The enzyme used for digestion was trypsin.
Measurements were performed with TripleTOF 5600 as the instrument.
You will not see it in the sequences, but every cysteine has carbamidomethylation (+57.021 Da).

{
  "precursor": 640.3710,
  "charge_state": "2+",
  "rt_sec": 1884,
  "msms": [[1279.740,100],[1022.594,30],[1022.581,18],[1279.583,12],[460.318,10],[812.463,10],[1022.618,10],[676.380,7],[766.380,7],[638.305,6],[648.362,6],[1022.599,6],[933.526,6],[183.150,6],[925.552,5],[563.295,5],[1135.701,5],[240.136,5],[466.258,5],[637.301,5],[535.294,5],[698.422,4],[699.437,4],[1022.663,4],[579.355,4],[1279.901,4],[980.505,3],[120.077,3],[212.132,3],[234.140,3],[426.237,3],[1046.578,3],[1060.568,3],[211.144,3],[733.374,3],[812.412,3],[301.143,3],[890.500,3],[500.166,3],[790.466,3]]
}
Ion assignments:
  460.318 y4
  698.422 y6
  812.463 y7
  925.552 y8
  1022.599 y9
  1135.701 y10
  933.526 b9
  1046.578 b10
  579.355 y5-H2O
  240.136 b3-H2O
  1279.740 precursor
Peptide: GSLPLNTHLLSK
ID confidence: 0.99
Mods: none | Calculated mass: 1278.7296 Da | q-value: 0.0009 | Precursor neutral mass: 1278.727 Da | Order not fixed by the main ion series: G1-S2, T7-H8, S11-K12